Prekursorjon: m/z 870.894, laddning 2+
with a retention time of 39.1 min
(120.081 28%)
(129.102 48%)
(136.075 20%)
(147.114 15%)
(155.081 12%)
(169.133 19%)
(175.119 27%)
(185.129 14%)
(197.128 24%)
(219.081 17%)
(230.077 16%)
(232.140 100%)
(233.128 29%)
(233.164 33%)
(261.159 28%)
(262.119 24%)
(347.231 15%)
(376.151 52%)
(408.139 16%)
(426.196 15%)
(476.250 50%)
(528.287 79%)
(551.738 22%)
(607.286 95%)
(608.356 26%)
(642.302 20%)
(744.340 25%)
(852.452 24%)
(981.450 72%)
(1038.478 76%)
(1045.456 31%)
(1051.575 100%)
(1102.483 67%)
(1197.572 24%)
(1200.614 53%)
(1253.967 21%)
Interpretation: IFNTYGPGM[Oxidation]HPYDGR (0.99)
Modified residues: oxidation on M9 | Bond coverage: 8 of 14 | Protein match: NAD-dependent epimerase/dehydratase domain-containing protein (PANT1444_LOCUS9660, A0A7S0EJQ0) | Location: 192-206 | Measured neutral mass: 1739.773 Da | Order not shown by the fragments: I1-F2, N3-T4, P7-M9, P11-D13
Peak identities: 232.14 y2, 607.29 y5, 1038.48 y10-CH4SO, 981.45 y9-CH4SO, 1102.48 y10, 376.15 internal PYD, 476.25 b4, 233.16 a2, 1045.46 y9, 120.08 immonium F, 261.16 b2, 175.12 y1, 744.34 y6, 551.74 y10^2+, 136.08 immonium Y

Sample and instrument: The sample under study is from Phaeocystis antarctica. The peptides result from digestion with trypsin. MS/MS acquired on Q Exactive.